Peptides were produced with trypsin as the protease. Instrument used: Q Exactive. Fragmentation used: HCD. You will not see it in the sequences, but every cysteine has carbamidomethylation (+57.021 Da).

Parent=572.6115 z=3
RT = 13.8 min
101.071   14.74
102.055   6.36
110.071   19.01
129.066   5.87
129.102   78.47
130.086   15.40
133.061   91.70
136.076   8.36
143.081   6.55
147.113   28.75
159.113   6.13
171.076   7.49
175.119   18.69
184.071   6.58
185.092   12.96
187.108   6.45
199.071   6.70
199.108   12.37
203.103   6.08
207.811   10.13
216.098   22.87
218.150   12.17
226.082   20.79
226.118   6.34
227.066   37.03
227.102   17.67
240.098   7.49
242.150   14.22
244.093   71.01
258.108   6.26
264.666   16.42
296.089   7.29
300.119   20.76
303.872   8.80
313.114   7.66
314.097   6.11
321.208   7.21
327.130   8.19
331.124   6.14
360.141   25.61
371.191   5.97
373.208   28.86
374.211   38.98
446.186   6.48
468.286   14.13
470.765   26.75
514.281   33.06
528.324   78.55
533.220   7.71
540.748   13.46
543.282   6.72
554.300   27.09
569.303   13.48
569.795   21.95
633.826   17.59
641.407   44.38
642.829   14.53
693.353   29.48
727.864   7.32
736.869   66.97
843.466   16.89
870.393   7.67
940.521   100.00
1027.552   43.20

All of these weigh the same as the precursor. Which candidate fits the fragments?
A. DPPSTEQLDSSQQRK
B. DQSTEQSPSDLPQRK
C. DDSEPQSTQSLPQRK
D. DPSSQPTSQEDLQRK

Answer B: DQSTEQSPSDLPQRK. How many b and y ions match? 1 for A, 15 for B, 5 for C and 2 for D.

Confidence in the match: 0.99
Ions assigned: 147.11 [y1], 528.32 [y4], 264.67 [y4(2+)], 641.41 [y5], 321.21 [y5(2+)], 843.47 [y7], 940.52 [y8], 470.77 [y8(2+)], 1027.55 [y9], 514.28 [y9(2+)], 642.83 [y11(2+)], 693.35 [y12(2+)], 736.87 [y13(2+)], 244.09 [b2], 331.12 [b3], 129.10 [y1-18], 130.09 [y1-17], 569.30 [y10-18(2+)], 569.80 [y10-17(2+)], 633.83 [y11-18(2+)], 727.86 [y13-18(2+)], 226.08 [b2-18], 227.07 [b2-17], 313.11 [b3-18], 314.10 [b3-17], 216.10 [a2], 185.09 [internal SP], 226.12 [internal PQ], 240.10 [internal EQ-18], 258.11 [internal EQ], 300.12 [internal PSD], 446.19 [internal QSTE], 101.07 [imm(Q)], 102.06 [imm(E)]